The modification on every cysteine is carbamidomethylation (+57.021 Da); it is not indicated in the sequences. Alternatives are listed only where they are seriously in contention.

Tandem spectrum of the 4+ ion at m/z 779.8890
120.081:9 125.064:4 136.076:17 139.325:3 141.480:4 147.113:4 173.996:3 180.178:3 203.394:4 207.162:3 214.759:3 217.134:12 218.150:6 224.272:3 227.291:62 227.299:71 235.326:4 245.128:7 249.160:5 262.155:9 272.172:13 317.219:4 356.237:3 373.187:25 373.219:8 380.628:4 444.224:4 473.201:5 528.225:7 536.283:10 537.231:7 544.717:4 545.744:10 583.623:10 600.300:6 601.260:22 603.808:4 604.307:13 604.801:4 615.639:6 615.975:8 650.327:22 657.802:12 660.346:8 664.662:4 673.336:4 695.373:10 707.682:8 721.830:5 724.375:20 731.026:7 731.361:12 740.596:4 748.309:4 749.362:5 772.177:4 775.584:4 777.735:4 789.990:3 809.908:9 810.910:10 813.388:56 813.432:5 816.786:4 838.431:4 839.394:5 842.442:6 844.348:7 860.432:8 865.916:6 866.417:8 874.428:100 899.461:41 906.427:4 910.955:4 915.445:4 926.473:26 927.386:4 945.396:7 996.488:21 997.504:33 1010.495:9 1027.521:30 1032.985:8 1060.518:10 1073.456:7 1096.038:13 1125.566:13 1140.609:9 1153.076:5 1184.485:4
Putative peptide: PQRPVFTHENIQGGGEPFQALYNYTPR [confident]
Modifications: none
Monoisotopic mass: 3115.5264 Da
Precursor error: +0.2 ppm
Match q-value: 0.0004
Order not shown by the fragments: P1-N10, P26-R27
Matched peaks:
120.08  F immonium
136.08  Y immonium
217.13  int(PF-28)
245.13  int(PF)
272.17  y2
373.19  int(PFQ)
373.22  y3
444.22  int(PFQA)
536.28  y4
603.81  b10^2
615.64  b17^3
615.98  b17^3 iso1
650.33  y5
660.35  b11^2
664.66  b18^3
724.38  b12^2
731.03  b20^3
731.36  b20^3 iso1
809.91  b15^2
813.39  y6
865.92  b16-17^2
866.42  b16-17^2 iso1
874.43  b16^2
915.45  b24^3
926.47  y7
996.49  b18^2
997.50  y8
1060.52  b19^2
1096.04  b20^2
1125.57  y9

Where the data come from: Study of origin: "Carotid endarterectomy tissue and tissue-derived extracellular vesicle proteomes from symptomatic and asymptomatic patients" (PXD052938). Biological source: Homo sapiens. Enzyme: trypsin. Tandem mass spectra were obtained on Orbitrap Exploris 480 by means of HCD fragmentation.